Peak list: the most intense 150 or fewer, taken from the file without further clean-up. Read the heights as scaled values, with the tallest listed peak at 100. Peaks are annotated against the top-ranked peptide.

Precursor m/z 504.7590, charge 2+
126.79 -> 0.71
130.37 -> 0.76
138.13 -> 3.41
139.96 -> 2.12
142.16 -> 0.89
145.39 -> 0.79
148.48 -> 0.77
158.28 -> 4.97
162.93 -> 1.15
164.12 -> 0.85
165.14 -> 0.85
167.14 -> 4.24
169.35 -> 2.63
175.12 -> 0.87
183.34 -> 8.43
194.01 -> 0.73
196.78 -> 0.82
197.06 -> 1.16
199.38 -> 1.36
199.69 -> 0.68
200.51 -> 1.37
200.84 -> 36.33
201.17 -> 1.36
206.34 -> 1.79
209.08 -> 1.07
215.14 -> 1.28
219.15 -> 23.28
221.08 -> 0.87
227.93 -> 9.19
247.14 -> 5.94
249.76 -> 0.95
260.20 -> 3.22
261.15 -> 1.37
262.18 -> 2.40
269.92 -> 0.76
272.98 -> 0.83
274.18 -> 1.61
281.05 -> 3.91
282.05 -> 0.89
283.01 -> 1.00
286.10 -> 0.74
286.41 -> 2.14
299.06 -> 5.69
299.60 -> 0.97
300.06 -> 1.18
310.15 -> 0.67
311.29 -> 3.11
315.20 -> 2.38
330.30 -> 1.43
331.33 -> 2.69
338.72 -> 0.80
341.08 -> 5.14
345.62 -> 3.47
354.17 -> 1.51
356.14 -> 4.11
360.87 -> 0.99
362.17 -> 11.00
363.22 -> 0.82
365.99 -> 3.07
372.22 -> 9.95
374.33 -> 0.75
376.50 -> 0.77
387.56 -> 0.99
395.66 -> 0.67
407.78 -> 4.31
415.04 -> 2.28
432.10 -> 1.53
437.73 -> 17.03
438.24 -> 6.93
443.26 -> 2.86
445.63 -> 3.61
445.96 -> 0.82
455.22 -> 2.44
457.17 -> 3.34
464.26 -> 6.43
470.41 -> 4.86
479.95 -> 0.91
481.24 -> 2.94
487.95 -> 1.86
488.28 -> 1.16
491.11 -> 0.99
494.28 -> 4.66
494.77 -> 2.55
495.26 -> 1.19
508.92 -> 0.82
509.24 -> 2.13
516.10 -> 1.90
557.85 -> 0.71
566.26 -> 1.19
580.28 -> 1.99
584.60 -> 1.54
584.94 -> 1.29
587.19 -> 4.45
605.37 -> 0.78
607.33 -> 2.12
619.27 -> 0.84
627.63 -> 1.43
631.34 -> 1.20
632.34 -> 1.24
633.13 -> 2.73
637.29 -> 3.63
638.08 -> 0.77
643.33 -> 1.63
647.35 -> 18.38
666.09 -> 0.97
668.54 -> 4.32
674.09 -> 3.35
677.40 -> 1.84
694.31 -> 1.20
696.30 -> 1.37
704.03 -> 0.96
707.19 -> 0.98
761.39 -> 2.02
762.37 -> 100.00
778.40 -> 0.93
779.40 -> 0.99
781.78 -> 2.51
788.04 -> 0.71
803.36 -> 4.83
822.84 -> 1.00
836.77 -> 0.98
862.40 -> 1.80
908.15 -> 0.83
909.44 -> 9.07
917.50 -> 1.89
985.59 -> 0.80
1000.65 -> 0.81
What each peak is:
219.15,a2
247.14,b2
315.20,y3
362.17,b3
372.22,y4
443.26,y5
455.22,y9(2+)
481.24,a4
509.24,b4
566.26,b5
637.29,b6
647.35,y7
694.31,b7
762.37,y8
862.40,b9
909.44,y9
Assignment: VFN(+0.98)FGAGPAK 0.99
Molecular formula: C48H69N11O13; Calculated monoisotopic mass: 1007.5076 Da; Precursor error: -4.1 ppm; Intensity explained: 42%; Backbone bonds with an ion: 8 of 9; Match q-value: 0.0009; Source protein: Phosphoserine aminotransferase (692964, Q2F5M8); Location: 4-13; Taxon: Bombyx mori; Neutral mass: 1007.503 Da; Residues the ladder does not order: P8-A9

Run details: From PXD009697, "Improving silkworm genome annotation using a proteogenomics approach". Organism: Bombyx mori. Proteogenomic reannotation of the silkworm genome using about 9.8 million mass spectra pooled from earlier proteomics analyses of many silkworm tissues (silk glands, gonads, head, brain, endocrine glands, hemolymph, fat body, embryo) of domestic silkworm and posterior silk gland of wild silkworm. Spectra were searched to find new genes, splice variants and corrected gene models. The sample was digested using trypsin. Instrument used: LTQ Orbitrap.